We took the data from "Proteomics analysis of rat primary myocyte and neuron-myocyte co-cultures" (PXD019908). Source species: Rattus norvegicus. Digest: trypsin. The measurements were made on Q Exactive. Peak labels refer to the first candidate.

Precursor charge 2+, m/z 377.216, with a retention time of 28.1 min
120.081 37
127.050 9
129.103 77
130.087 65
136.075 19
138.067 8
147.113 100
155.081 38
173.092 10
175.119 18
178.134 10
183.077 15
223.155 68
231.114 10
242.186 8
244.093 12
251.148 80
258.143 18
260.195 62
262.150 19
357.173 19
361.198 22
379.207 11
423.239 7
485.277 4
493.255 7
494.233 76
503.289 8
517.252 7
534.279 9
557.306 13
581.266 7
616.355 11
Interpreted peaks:
147.11  y1 +K
260.20  y2 +I
503.29  y5 +GN[Deamidated]A
616.36  y6 +L
251.15  b2 +HL
494.23  b5 +GN[Deamidated]A
129.10  y1-H2O
130.09  y1-NH3
242.19  y2-H2O
223.16  a2
244.09  internal GN[Deamidated]A
357.17  internal LGN[Deamidated]A
Shortlist: {"HLGN[Deamidated]AIK": 0.80}
Measured neutral mass: 752.417 Da